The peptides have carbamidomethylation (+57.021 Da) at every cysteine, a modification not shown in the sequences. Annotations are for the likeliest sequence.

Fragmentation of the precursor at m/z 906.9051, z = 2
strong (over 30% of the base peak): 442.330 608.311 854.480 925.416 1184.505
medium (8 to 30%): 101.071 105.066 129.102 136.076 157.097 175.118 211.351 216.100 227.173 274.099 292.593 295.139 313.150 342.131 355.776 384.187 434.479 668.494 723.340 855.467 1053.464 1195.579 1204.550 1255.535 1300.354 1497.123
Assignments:
| m/z | ion |
|---|---|
| 1184.505 | y10 |
| 925.416 | y8 |
| 608.311 | y5 |
| 1255.535 | y11 |
| 1053.464 | y9 |
| 175.118 | y1 |
| 313.150 | internal PSQ |
| 295.139 | internal PSQ-H2O |
| 384.187 | internal PSQA |
| 723.340 | y6 |
| 101.071 | immonium Q |
Likeliest peptide: TGSPSQAMQAMDSFAQR (fairly confident, 90%)
Modifications: none
Chemical formula: C73H117N23O27S2
Mass error: +1.4 ppm
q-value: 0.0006
Protein: 1-acylglycerol-3-phosphate O-acyltransferase (HMPREF9195_00235, A0AA87NNH8)
Neutral mass: 1811.796 Da
Residues whose order the peaks leave open: T1-Q6, A10-M11, S13-Q16

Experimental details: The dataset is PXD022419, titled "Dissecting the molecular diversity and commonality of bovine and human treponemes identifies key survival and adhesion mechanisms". Conditions of this sample: material: cell pellet. Digestion of the proteins employed trypsin. What were the spectra measured on? Q Exactive.